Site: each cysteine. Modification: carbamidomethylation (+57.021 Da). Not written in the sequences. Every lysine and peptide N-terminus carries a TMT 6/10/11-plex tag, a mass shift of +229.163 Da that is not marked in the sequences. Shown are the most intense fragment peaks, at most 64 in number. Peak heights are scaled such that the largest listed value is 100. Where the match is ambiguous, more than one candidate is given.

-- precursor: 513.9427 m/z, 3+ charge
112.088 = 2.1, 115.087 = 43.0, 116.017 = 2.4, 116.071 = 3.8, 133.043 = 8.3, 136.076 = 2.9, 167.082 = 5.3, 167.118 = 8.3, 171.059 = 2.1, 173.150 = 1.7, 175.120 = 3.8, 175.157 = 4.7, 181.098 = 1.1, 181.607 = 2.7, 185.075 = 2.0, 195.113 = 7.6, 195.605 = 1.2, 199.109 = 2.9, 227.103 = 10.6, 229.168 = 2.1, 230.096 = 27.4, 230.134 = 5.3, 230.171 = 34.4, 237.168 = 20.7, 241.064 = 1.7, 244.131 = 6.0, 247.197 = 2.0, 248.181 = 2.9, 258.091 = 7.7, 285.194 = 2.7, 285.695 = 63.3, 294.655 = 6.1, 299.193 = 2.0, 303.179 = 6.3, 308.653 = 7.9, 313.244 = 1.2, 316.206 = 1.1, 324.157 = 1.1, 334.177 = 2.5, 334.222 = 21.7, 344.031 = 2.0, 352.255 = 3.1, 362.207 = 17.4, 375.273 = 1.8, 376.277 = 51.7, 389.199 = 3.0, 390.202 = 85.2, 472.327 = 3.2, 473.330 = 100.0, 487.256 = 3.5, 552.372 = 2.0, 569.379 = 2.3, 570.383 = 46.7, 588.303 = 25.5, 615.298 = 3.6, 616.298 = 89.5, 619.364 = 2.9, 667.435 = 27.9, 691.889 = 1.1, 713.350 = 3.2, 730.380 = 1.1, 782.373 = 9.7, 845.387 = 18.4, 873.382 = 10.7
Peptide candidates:
1) CPEPCPPPK | 0.99
Calculated monoisotopic mass: 1538.7991 Da
Mass error: +4.6 ppm
Intensity explained: 81%
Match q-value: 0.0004
Neutral mass: 1538.806 Da
Fragment ions: 473.330 y(2), 616.298 b(3), 390.202 b(1), 285.695 y(3)^2, 376.277 y(1), 570.383 y(3), 230.171 whole tag, 667.435 y(4), 230.096 int PC-28, 588.303 a(3), 334.222 y(4)^2, 237.168 y(2)^2, 845.387 a(5), 362.207 a(1), 873.382 b(5), 227.103 int PE, 167.118 int PP-28, 133.043 imm C(cam), 258.091 int PC, 195.113 int PP, 487.256 b(2), 713.350 b(4), 199.109 int PE-28, 552.372 y(3)-18, 324.157 int PEP

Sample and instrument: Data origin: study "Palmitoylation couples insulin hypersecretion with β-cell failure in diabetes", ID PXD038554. This one is from Mus musculus. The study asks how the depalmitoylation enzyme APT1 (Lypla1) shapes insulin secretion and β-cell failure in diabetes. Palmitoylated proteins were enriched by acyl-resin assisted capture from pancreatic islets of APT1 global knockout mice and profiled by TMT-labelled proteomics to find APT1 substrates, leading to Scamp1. Recorded for this sample: material: pancreatic islets; extract: acyl-RAC palmitoylated protein enrichment. The sample was digested using trypsin. Instrument = Q Exactive HF.